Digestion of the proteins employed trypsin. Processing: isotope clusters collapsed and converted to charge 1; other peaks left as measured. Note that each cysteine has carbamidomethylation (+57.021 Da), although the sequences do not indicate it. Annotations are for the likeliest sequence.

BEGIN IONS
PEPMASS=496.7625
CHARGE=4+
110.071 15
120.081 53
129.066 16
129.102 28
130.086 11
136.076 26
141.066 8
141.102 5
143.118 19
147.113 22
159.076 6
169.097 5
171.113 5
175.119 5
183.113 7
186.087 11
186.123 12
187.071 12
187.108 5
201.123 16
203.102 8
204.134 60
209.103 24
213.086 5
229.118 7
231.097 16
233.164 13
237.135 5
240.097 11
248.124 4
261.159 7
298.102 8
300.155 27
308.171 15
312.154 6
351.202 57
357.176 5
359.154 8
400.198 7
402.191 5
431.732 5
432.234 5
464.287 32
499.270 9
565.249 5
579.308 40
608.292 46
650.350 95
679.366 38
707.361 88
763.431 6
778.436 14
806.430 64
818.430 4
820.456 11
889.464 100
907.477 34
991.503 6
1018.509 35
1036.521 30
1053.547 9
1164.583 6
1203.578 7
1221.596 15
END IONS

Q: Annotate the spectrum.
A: 147.11 = y1 +K, 204.13 = y2 +G, 351.20 = y3 +F, 464.29 = y4 +L, 579.31 = y5 +D, 650.35 = y6 +A, 763.43 = y7 +I, 820.46 = y8 +G, 209.10 = b2 +AH, 308.17 = b3 +V, 608.29 = b5 +HY, 707.36 = b6 +V, 806.43 = b7 +V, 907.48 = b8 +T, 1036.52 = b9 +E, 1164.58 = b10 +Q, 1221.60 = b11 +G, 129.10 = y1-H2O, 130.09 = y1-NH3, 186.12 = y2-H2O, 187.11 = y2-NH3, 889.46 = b8-H2O, 1018.51 = b9-H2O, 1203.58 = b11-H2O, 679.37 = a6, 778.44 = a7, 143.12 = int. GI-CO, 159.08 = int. AD-CO, 171.11 = int. GI, 183.11 = int. VT-H2O, 186.09 = int. QG, 187.07 = int. AD, 201.12 = int. VT, 203.10 = int. TE-CO, 213.09 = int. TE-H2O, 229.12 = int. DL, 231.10 = int. TE, 233.16 = int. LF-CO, 237.14 = int. HV, 261.16 = int. LF, 300.16 = int. IAD, 357.18 = int. GIAD, 359.15 = int. TEQ, 400.20 = int. VHY, 110.07 = immonium H, 120.08 = immonium F, 136.08 = immonium Y

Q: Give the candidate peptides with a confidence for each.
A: AHVHYVVTEQGIADLFGK, probability 0.99